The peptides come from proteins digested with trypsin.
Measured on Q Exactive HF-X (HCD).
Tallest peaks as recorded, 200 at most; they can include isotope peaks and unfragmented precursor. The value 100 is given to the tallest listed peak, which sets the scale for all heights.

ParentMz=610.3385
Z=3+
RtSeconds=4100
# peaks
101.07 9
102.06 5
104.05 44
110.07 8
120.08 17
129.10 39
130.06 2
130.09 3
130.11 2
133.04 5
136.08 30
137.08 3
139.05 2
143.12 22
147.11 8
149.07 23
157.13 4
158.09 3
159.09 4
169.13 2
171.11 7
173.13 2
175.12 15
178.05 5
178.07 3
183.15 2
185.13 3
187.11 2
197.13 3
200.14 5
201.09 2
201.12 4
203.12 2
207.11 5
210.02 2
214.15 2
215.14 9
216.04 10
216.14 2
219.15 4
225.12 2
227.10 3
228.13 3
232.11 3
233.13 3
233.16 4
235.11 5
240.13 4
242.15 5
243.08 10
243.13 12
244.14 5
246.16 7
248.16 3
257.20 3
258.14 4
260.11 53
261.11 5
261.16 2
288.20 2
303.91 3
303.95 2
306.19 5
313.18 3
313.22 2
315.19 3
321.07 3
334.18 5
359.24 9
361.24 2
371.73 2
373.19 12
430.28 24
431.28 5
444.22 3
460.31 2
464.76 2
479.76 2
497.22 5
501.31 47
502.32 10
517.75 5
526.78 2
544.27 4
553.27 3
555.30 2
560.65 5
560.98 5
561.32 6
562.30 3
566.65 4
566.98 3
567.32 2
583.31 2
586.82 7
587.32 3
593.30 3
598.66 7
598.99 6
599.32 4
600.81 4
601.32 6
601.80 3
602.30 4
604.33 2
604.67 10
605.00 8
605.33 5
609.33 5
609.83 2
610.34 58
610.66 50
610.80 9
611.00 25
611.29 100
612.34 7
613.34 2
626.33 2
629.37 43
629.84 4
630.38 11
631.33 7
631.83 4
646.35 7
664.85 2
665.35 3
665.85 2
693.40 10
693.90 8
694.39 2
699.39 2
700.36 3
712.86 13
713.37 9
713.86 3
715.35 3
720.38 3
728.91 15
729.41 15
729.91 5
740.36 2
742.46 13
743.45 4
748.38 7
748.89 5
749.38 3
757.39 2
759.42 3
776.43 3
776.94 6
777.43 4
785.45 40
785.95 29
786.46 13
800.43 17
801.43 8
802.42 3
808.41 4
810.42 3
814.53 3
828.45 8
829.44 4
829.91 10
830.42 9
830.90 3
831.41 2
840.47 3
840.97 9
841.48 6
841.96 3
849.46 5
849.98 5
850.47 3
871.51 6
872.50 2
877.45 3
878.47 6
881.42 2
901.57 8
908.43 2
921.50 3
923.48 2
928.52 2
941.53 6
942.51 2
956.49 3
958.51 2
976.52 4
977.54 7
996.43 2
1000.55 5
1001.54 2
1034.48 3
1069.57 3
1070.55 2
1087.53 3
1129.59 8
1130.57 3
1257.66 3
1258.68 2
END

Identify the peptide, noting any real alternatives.
1. MQLAKKEEELQAALAR (confident, 99%)

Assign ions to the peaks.
y1 at 175.12; y2 at 246.16; y3 at 359.24; y4 at 430.28; y5 at 501.31; y6 at 629.37; y6^2 at 315.19; y7 at 742.46; y7^2 at 371.73; y8 at 871.51; y9 at 1000.55; y10 at 1129.59; y11 at 1257.66; y12^2 at 693.40; y13^2 at 728.91; y14^2 at 785.45; y15^2 at 849.46; b2 at 260.11; b3 at 373.19; b4 at 444.22; b8 at 958.51; b8^2 at 479.76; b9 at 1087.53; b9^2 at 544.27; b10^2 at 600.81; b11^2 at 664.85; b12^2 at 700.36; y1-NH3 at 158.09; y6-NH3 at 612.34; y13-NH3^2 at 720.38; y14-NH3^2 at 776.94; y15-H2O^2 at 840.47; y15-NH3^2 at 840.97; b2-NH3 at 243.08; b5-NH3 at 555.30; a2 at 232.11; prec-H2O^3 at 604.33; prec-NH3^3 at 604.67; prec^3 at 610.34; internal-LA-CO at 157.13; internal-LA at 185.13; internal-AK at 200.14; internal-QL-CO at 214.15; internal-EL-CO at 215.14; internal-EL-H2O at 225.12; internal-KE-H2O at 240.13; internal-QL at 242.15; internal-EL at 243.13; internal-KK at 257.20; internal-KE at 258.14; internal-QLA at 313.18; internal-LAK at 313.22; immonium Q at 101.07; immonium E at 102.06; immonium M at 104.05; internal-EL-CO 13C at 216.14; internal-EL 13C at 244.14; y4 13C at 431.28; y5 13C at 502.32; b10^2 13C at 601.32; prec-NH3^3 13C at 605.00; prec-NH3^3 13C2 at 605.33; y6-NH3 13C at 613.34; y6 13C at 630.38; b11^2 13C at 665.35; b11^2 13C2 at 665.85; y12^2 13C at 693.90; y13^2 13C at 729.41; y13^2 13C2 at 729.91; y14^2 13C at 785.95; y14^2 13C2 at 786.46; y15-NH3^2 13C at 841.48

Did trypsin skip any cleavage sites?
Count: 2. Location: after K5 and K6.

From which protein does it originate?
Myosin-11 (Myh11, O08638), residues 1083 to 1098 (shared; other genes: 1).

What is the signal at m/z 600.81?
m/z 600.81 corresponds to b10^2, i.e. the first 10 residues (MQLAKKEEEL), charge 2+.

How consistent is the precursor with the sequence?
Computed m/z 610.3365, giving +3.3 ppm error.